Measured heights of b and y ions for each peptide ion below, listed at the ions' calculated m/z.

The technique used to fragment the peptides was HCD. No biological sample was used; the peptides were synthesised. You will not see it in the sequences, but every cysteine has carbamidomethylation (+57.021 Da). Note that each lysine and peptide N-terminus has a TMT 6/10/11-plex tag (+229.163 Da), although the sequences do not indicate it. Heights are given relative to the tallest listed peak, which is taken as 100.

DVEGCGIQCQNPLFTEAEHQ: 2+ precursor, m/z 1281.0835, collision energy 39
147.076		28 [y_1]
284.135		94 [y_2]
345.197		89 [b_1]
413.178		13 [y_3]
444.266		42 [b_2]
484.215		17 [y_4]
573.308		62 [b_3]
613.258		11 [y_5]
630.330		24 [b_4]
714.305		13 [y_6]
790.360		40 [b_5]
847.382		100 [b_6]
861.374		9 [y_7]
960.466		83 [b_7]
1071.510		10 [y_9]
1088.524		49 [b_8]
1248.555		9 [b_9]
1376.614		14 [b_10]
1473.643		5 [y_12]
1490.656		21 [b_11]

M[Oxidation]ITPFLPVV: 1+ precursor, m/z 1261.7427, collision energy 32
217.155		3 [y_2]
314.207		42 [y_3]
377.206		40 [b_1]
427.292		9 [y_4]
490.290		40 [b_2]
591.337		100 [b_3]
671.413		13 [y_6]
772.460		6 [y_7]
835.459		69 [b_5]
885.544		2 [y_8]
948.543		69 [b_6]
1144.664		5 [b_8]

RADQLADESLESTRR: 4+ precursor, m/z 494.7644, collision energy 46
166.114		1 [y_2++]
175.119		48 [y_1]
193.639		16 [b_1++]
216.638		2 [y_3++]
229.158		3 [b_2++]
260.154		13 [y_4++]
286.671		100 [b_3++]
324.675		2 [y_5++]
331.220		1 [y_2]
350.701		28 [b_4++]
381.217		3 [y_6++]
386.271		3 [b_1]
407.243		17 [b_5++]
424.733		10 [y_7++]
432.268		1 [y_3]
442.761		13 [b_6++]
457.308		2 [b_2]
489.254		13 [y_8++]
500.275		80 [b_7++]
519.300		5 [y_4]
546.768		5 [y_9++]
564.796		14 [b_8++]
572.335		26 [b_3]
582.286		7 [y_10++]
601.313		1 [b_14+++]
608.312		5 [b_9++]
638.828		2 [y_11++]
648.342		3 [y_5]
700.394		7 [b_4]
761.426		1 [y_6]
813.478		3 [b_5]
848.458		1 [y_7]
884.515		2 [b_6]
999.542		7 [b_7]
1128.585		2 [b_8]